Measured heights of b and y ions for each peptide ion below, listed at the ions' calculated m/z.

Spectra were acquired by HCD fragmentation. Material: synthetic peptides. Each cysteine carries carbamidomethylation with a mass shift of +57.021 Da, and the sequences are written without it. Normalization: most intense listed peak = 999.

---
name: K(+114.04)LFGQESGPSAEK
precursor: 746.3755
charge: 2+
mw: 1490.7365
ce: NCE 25
ms2:
  147.113: 60  # y1
  276.155: 50  # y2
  347.193: 40  # y3
  356.229: 340  # b2
  434.225: 10  # y4
  503.298: 300  # b3
  531.277: 70  # y5
  560.319: 40  # b4
  588.299: 110  # y6
  625.307: 20  # y12^2+
  673.323: 20  # b12^2+
  675.331: 160  # y7
  688.378: 80  # b5
  804.373: 140  # y8
  817.420: 80  # b6
  904.452: 50  # b7
  932.432: 70  # y9
  961.474: 50  # b8
  989.453: 509  # y10
  1136.522: 999  # y11
  1145.559: 20  # b10
  1216.596: 60  # b11
  1249.606: 120  # y12
  1345.638: 70  # b12

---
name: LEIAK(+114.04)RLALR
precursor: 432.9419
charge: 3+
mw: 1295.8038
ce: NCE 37
ms2:
  175.119: 320  # y1
  243.134: 180  # b2
  288.203: 50  # y2
  314.716: 20  # y5^2+
  359.240: 70  # y3
  435.785: 50  # y6^2+
  471.304: 330  # y7^2+
  472.324: 140  # y4
  527.846: 999  # y8^2+
  592.367: 669  # y9^2+
  1009.615: 30  # b8

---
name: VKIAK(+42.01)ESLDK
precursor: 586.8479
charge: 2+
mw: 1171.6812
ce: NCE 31
ms2:
  147.113: 90  # y1
  228.171: 280  # b2
  262.140: 90  # y2
  341.255: 110  # b3
  412.292: 30  # b4
  462.256: 130  # y4
  537.314: 430  # y9^2+
  591.298: 70  # y5
  761.404: 150  # y6
  798.472: 20  # b7
  832.441: 569  # y7
  911.556: 20  # b8
  945.525: 999  # y8
  1026.583: 60  # b9
  1073.620: 50  # y9

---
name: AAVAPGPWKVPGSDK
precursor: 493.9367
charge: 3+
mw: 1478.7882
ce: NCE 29
ms2:
  143.081: 140  # b2
  147.113: 110  # y1
  242.150: 140  # b3
  252.127: 30  # y5^2+
  262.140: 10  # y2
  313.187: 40  # b4
  406.193: 10  # y4
  503.246: 210  # y5
  507.274: 180  # y9^2+
  535.785: 120  # y10^2+
  566.319: 40  # b12^2+
  584.311: 999  # y11^2+
  602.314: 60  # y6
  619.830: 430  # y12^2+
  669.364: 180  # y13^2+
  704.883: 60  # y14^2+
  730.409: 40  # y7
  916.489: 10  # y8
  1013.541: 30  # y9
  1070.563: 40  # y10
  1167.616: 30  # y11

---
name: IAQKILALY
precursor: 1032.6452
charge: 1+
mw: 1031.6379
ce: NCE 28
ms2:
  185.128: 50  # b2
  313.187: 270  # b3
  441.282: 360  # b4
  554.366: 889  # b5
  667.450: 769  # b6
  720.465: 110  # y6
  738.487: 999  # b7
  848.524: 30  # y7
  851.571: 969  # b8
  919.561: 20  # y8

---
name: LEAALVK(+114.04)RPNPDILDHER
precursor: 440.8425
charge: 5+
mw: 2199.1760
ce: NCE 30
ms2:
  175.119: 210  # y1
  221.114: 250  # y3^2+
  243.134: 450  # b2
  278.627: 100  # y4^2+
  304.162: 160  # y2
  314.171: 260  # b3
  332.170: 130  # y8^3+
  335.169: 240  # y5^2+
  385.208: 250  # b4
  391.711: 250  # y6^2+
  441.220: 999  # y3
  449.225: 100  # y7^2+
  454.569: 150  # y11^3+
  497.751: 400  # y8^2+
  535.281: 260  # y12^3+
  554.773: 20  # y9^2+
  556.247: 939  # y4
  568.304: 579  # y13^3+
  587.328: 230  # b15^3+
  603.299: 70  # y10^2+
  605.999: 250  # y14^3+
  629.678: 60  # y15^3+
  652.378: 60  # b11^2+
  669.331: 839  # y5
  681.350: 150  # y11^2+
  782.416: 330  # y6
  802.419: 360  # y12^2+
  851.953: 230  # y13^2+
  880.489: 30  # b15^2+
  897.442: 110  # y7
  908.495: 20  # y14^2+
  994.495: 120  # y8
  1205.591: 20  # y10

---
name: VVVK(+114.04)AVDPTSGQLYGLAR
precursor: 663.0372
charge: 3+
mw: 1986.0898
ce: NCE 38
ms2:
  175.119: 440  # y1
  199.144: 619  # b2
  246.156: 140  # y2
  359.240: 70  # y3
  413.245: 310  # b7^2+
  416.262: 549  # y4
  579.325: 999  # y5
  611.388: 90  # b5
  692.409: 509  # y6
  820.468: 200  # y7
  877.489: 390  # y8
  964.521: 659  # y9
  1065.569: 210  # y10
  1162.621: 639  # y11
  1277.648: 140  # y12
  1447.754: 140  # y14

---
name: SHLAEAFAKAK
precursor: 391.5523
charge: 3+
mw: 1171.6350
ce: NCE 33
ms2:
  147.113: 210  # y1
  209.145: 30  # y4^2+
  218.150: 420  # y2
  225.098: 999  # b2
  269.635: 20  # b5^2+
  282.679: 140  # y5^2+
  318.197: 30  # y6^2+
  338.182: 649  # b3
  346.245: 260  # y3
  409.219: 430  # b4
  417.282: 679  # y4
  418.237: 130  # y8^2+
  474.779: 20  # y9^2+
  538.262: 420  # b5
  564.350: 300  # y5
  609.299: 230  # b6
  635.388: 140  # y6
  756.367: 20  # b7
  764.430: 60  # y7
  835.467: 60  # y8

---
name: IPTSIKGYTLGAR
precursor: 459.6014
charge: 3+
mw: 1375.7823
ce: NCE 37
ms2:
  175.119: 180  # y1
  211.144: 30  # b2
  246.156: 20  # y2
  303.178: 250  # y3
  399.224: 40  # b4
  416.262: 220  # y4
  433.248: 220  # y8^2+
  489.790: 30  # y9^2+
  517.309: 280  # y5
  533.306: 70  # y10^2+
  566.324: 20  # b11^2+
  583.830: 130  # y11^2+
  632.356: 60  # y12^2+
  680.373: 160  # y6
  737.394: 999  # y7
  865.489: 480  # y8
  961.535: 10  # b9
  978.573: 70  # y9
  1065.605: 90  # y10
  1166.653: 40  # y11